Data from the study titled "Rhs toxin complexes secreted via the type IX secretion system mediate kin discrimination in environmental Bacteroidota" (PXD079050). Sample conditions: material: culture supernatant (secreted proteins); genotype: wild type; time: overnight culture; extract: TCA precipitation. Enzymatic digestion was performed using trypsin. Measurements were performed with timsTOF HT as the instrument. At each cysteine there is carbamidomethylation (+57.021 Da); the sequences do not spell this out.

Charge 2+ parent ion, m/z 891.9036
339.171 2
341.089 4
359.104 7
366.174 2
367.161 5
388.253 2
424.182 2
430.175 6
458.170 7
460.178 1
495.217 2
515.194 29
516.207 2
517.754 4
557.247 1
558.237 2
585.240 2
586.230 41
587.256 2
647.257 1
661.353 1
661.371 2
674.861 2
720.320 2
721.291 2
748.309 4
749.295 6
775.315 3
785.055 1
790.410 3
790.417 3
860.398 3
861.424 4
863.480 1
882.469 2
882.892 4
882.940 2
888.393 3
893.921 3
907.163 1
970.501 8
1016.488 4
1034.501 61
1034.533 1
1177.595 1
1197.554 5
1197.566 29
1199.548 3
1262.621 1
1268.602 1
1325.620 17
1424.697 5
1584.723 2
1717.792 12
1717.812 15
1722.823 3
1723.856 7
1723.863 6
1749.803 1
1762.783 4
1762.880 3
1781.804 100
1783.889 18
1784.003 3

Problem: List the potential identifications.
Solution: (pyro)-QSCVGAYPM(ox)ECLQIK (confidence 99%)

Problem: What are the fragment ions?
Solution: b3-H2O 341.089, b3 359.104, y3 388.253, a4 430.175, b4 458.170, b5 515.194, y8^2 517.754, a6 558.237, b6 586.230, internal PM(ox)ECL 647.257, y5 661.371, b7 749.295, internal PM(ox)ECLQ 775.315, y6 790.410, precursor-H2O^2 882.892, y8-CH4SO 970.501, y8-H2O 1016.488, y8 1034.501, y9 1197.566, y10 1268.602, y11 1325.620, y12 1424.697, y13 1584.723

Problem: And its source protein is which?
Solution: DUF4377 domain-containing protein (D1631_14440, A0A3M7TIW4), residues 65 to 79 (other genes whose proteins hold it: 1).

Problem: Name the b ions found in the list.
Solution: b3, b4, b5, b6 and b7.